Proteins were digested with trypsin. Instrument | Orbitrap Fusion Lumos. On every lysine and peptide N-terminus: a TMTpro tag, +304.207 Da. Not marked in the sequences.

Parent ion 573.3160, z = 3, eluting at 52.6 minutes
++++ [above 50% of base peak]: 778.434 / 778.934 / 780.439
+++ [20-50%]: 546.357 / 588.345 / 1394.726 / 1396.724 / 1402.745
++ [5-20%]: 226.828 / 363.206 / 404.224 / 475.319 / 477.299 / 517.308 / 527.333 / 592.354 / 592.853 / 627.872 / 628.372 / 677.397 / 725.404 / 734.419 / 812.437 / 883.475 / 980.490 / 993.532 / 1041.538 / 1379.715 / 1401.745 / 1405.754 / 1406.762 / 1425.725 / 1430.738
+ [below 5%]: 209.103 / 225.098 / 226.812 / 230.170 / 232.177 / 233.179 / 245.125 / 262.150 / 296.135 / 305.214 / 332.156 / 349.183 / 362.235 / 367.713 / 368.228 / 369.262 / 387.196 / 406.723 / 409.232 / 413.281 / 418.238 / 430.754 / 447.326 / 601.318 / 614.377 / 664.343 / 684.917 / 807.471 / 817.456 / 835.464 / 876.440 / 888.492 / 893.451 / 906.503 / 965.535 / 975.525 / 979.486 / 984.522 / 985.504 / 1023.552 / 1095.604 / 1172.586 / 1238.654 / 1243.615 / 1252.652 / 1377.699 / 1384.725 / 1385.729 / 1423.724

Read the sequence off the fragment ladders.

A precursor at m/z 573.3160 with charge 3+ means a neutral mass of 1716.926 Da.

y-ion ladder, read starting at the C-terminus, from H2O plus a proton (19.018):
y 404.224: +385.206 = a gap that this step does not resolve
y 517.308: +113.084 = L/I
y 588.345: +71.037 = A
y 725.404: +137.059 = H
y 812.437: +87.033 = S
y 883.475: +71.038 = A
y 984.522: +101.047 = T
y 1041.538: +57.016 = G
y 1172.586: +131.048 = M
y 1243.615: +71.029 = A
MH+ exceeds the last y ion by 474.32, corresponding to maybe A + V, or G + L/I, after taking off the terminal +304.21; order not shown

b ladder from the N-terminus, baseline proton = 1.007:
b1 362.235: +361.228 = G with the terminal +304.21
b2 475.319: +113.084 = L/I
b3 546.357: +71.038 = A
b4 677.397: +131.040 = M
b5 734.419: +57.022 = G
b6 835.464: +101.045 = T
b7 906.503: +71.039 = A
b8 993.532: +87.029 = S

Combined: GLAMGTASHAL(385.206 Da). These steps give only the mass of each gap. Read L as L or I.

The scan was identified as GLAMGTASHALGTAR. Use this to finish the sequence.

Gap 385.206 -> GTAR (385.207)
Whole peptide: calculated 1716.927 Da, measured 1716.926.

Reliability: high, 99%
Fragment assignments:
296.135,internal-ASH
305.214,whole tag
362.235,b_1
363.206,y_7++
387.196,y_4-NH3
404.224,y_4
406.723,y_8++
447.326,a_2
475.319,b_2
517.308,y_5
546.357,b_3
588.345,y_6
601.318,b_10++
677.397,b_4
725.404,y_7
734.419,b_5
807.471,a_6
812.437,y_8
817.456,b_6-H2O
835.464,b_6
883.475,y_9
888.492,b_7-H2O
906.503,b_7
965.535,a_8
975.525,b_8-H2O
984.522,y_10
993.532,b_8
1041.538,y_11
1172.586,y_12
1243.615,y_13